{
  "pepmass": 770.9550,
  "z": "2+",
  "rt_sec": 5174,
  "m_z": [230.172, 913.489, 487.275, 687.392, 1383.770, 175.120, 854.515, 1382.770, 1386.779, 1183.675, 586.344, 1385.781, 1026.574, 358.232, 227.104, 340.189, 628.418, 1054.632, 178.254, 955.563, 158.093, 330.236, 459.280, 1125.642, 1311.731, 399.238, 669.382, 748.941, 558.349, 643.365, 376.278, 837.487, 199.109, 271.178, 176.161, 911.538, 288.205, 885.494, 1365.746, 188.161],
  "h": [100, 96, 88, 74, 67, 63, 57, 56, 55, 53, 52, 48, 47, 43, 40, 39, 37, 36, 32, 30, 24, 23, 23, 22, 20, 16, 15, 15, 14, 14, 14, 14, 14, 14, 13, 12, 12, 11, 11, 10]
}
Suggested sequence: [+229.1629]-QEVTPELVQLR [secure]
Elemental formula: C65[13C]4H118N17[15N]O21; Calculated mass: 1539.8823 Da; Matched intensity: 74%; Cleavages seen: 9 of 10; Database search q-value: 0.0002; Observed mass: 1539.895 Da; Stretches of unproven order: P5-E6
What each peak is: intact tag = 230.17, b6+ = 913.49, b2+ = 487.28, b4+ = 687.39, y1+ = 175.12, y7+ = 854.52, y10+ = 1183.68, b3+ = 586.34, b7+ = 1026.57, b1+ = 358.23, int. PE = 227.10, int. PEL = 340.19, y5+ = 628.42, y9+ = 1054.63, y8+ = 955.56, y1-NH3+ = 158.09, a1+ = 330.24, a2+ = 459.28, b8+ = 1125.64, y3-NH3+ = 399.24, b4-H2O+ = 669.38, a3+ = 558.35, y7-NH3+ = 837.49, int. TP = 199.11, y2-NH3+ = 271.18, y2+ = 288.21, a6+ = 885.49

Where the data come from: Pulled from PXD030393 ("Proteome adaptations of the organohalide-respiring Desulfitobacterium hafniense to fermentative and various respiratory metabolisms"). organism=Desulfitobacterium hafniense DCB-2. Sample details: strain: DCB-2; material: cells; extract: OFF-Gel peptide fraction; fraction: 01. Digestion of the proteins employed trypsin. Acquired on Orbitrap Fusion Lumos with HCD.